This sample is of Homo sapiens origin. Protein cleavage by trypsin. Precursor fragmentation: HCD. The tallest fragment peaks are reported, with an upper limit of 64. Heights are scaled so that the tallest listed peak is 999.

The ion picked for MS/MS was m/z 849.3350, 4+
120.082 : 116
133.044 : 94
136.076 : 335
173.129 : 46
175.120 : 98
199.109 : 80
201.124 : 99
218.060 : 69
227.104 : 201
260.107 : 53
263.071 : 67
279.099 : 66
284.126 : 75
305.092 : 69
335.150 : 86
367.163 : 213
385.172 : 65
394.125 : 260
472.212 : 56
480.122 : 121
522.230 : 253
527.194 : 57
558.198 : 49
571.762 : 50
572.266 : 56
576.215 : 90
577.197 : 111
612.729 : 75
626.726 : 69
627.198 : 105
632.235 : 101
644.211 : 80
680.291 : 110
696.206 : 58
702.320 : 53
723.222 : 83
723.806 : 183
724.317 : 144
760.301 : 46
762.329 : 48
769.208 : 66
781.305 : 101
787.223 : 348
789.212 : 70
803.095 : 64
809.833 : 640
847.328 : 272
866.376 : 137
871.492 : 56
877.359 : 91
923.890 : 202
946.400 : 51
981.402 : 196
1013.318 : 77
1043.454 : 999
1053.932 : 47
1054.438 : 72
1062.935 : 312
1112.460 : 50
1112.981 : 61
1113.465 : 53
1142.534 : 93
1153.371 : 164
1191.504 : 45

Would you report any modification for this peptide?
Yes, specifically oxidation on M1, carbamidomethylation on C4, carbamidomethylation on C6, carbamidomethylation on C20, carbamidomethylation on C26 and carbamidomethylation on C28.

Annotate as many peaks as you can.
175.120 -> y1, 335.150 -> y2, 472.212 -> y3, 632.235 -> y4, 760.301 -> y5, 847.328 -> y6, 946.400 -> y7, 1043.454 -> y8, 522.230 -> y8++, 1142.534 -> y9, 571.762 -> y9++, 680.291 -> y11++, 723.806 -> y12++, 809.833 -> y14++, 866.376 -> y15++, 923.890 -> y16++, 981.402 -> y17++, 1062.935 -> y18++, 1112.460 -> y19++, 1191.504 -> y21++, 263.071 -> b2, 480.122 -> b4, 627.198 -> b5, 787.223 -> b6, 1013.318 -> b8, 1053.932 -> y18-H2O++, 723.222 -> b6-CH4SO, 769.208 -> b6-H2O, 1153.371 -> b10-H2O, 173.129 -> int(TV-CO), 199.109 -> int(PE-CO), 201.124 -> int(TV), 218.060 -> int(GC(cam)), 227.104 -> int(PE), 260.107 -> int(C(cam)V), 279.099 -> int(YD), 284.126 -> int(PEG), 305.092 -> int(SGC(cam)), 385.172 -> int(PEGT), 394.125 -> int(YDD), 120.082 -> imm. F, 133.044 -> imm. C(cam), 136.076 -> imm. Y, 572.266 -> y9++ isotope, 1054.438 -> y18-H2O++ isotope

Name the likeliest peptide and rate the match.
M(ox)DGC(cam)FC(cam)PEGTVYDDIGDSGC(cam)VPVSQC(cam)HC(cam)R - 99%

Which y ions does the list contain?
y1, y2, y3, y4, y5, y6, y7, y8, y9, y11, y12, y14, y15, y16, y17, y18, y19 and y21.

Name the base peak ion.
What appears at m/z 1043.454 is y8, namely the last 8 residues (PVSQCHCR), charge 1+.

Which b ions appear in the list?
b2, b4, b5, b6 and b8.

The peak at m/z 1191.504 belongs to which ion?
For m/z 1191.504, the assignment is y21++: the last 21 residues (GTVYDDIGDSGCVPVSQCHCR), charge 2+.